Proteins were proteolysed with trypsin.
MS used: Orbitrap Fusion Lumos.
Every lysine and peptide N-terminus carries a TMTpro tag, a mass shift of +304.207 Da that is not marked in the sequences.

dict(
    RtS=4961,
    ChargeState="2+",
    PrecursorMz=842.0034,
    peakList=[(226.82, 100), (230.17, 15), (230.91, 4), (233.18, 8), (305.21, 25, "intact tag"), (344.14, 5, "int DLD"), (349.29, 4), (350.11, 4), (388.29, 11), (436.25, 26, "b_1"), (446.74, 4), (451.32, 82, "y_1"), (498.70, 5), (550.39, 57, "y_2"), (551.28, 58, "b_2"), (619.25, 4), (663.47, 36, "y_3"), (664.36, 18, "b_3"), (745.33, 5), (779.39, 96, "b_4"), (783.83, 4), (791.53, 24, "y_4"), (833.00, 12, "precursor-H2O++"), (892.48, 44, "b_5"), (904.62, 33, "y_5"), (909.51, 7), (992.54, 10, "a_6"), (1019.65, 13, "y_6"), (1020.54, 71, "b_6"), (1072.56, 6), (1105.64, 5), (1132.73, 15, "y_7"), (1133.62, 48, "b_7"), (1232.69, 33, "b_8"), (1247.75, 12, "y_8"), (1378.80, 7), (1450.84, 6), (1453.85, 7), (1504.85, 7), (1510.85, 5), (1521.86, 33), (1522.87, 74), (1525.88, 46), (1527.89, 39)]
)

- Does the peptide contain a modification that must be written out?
  None.

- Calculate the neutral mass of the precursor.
  The neutral mass is 1681.992 Da, from (m/z − 1.00728) × 2.

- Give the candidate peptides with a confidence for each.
  MDLDLQIVK [99%]

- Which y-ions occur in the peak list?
  y1, y2, y3, y4, y5, y6, y7 and y8.